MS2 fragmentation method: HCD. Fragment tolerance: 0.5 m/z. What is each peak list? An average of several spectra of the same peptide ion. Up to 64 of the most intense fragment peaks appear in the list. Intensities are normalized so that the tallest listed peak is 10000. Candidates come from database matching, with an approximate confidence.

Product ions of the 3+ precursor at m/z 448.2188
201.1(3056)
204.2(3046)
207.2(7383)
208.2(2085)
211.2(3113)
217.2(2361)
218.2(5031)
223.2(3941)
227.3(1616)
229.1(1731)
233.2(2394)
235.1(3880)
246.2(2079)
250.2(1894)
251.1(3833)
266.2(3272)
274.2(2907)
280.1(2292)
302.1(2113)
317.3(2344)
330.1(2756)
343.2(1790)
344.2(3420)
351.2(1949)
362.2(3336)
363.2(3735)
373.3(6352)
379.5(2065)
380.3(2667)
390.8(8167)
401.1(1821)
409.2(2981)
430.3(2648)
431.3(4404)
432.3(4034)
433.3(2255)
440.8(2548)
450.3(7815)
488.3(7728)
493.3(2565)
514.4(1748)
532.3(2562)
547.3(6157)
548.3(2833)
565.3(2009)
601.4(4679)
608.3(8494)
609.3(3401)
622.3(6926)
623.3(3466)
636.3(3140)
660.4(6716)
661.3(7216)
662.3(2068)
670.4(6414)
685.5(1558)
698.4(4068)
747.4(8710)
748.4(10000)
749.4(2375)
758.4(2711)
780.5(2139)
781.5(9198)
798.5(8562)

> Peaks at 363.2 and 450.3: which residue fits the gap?
A difference of 87.1 is observed; it matches serine (S), residue mass 87.0.

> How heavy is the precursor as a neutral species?
From (m/z − 1.00728) × 3 we get 1341.635 Da.

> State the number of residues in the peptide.
Residues: 12.

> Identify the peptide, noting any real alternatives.
HIEIDLGDSGMR (0.99)

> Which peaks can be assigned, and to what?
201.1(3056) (n/a)
204.2(3046) (n/a)
207.2(7383) (n/a)
208.2(2085) (n/a)
211.2(3113) (n/a)
217.2(2361) (n/a)
218.2(5031) (n/a)
223.2(3941) (a2)
227.3(1616) (n/a)
229.1(1731) (n/a)
233.2(2394) (b2-H2O)
235.1(3880) (n/a)
246.2(2079) (n/a)
250.2(1894) (n/a)
251.1(3833) (b2)
266.2(3272) (n/a)
274.2(2907) (n/a)
280.1(2292) (n/a)
302.1(2113) (n/a)
317.3(2344) (n/a)
330.1(2756) (n/a)
343.2(1790) (n/a)
344.2(3420) (n/a)
351.2(1949) (n/a)
362.2(3336) (n/a)
363.2(3735) (y3)
373.3(6352) (n/a)
379.5(2065) (n/a)
380.3(2667) (b3)
390.8(8167) (n/a)
401.1(1821) (n/a)
409.2(2981) (n/a)
430.3(2648) (n/a)
431.3(4404) (n/a)
432.3(4034) (n/a)
433.3(2255) (n/a)
440.8(2548) (n/a)
450.3(7815) (y4)
488.3(7728) (n/a)
493.3(2565) (b4)
514.4(1748) (n/a)
532.3(2562) (n/a)
547.3(6157) (n/a)
548.3(2833) (n/a)
565.3(2009) (y5)
601.4(4679) (n/a)
608.3(8494) (b5)
609.3(3401) (b5 M+1)
622.3(6926) (y6)
623.3(3466) (y6 M+1)
636.3(3140) (n/a)
660.4(6716) (n/a)
661.3(7216) (n/a)
662.3(2068) (n/a)
670.4(6414) (n/a)
685.5(1558) (n/a)
698.4(4068) (n/a)
747.4(8710) (n/a)
748.4(10000) (n/a)
749.4(2375) (n/a)
758.4(2711) (n/a)
780.5(2139) (n/a)
781.5(9198) (n/a)
798.5(8562) (n/a)

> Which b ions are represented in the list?
b2, b3, b4 and b5.

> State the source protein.
Sulfite reductase [NADPH] flavoprotein alpha-component (cysJ, P38038), residues 258 to 269.

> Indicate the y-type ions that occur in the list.
y3, y4, y5 and y6.

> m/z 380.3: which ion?
Peak m/z 380.3 -> b3: the first 3 residues (HIE), charge 1+.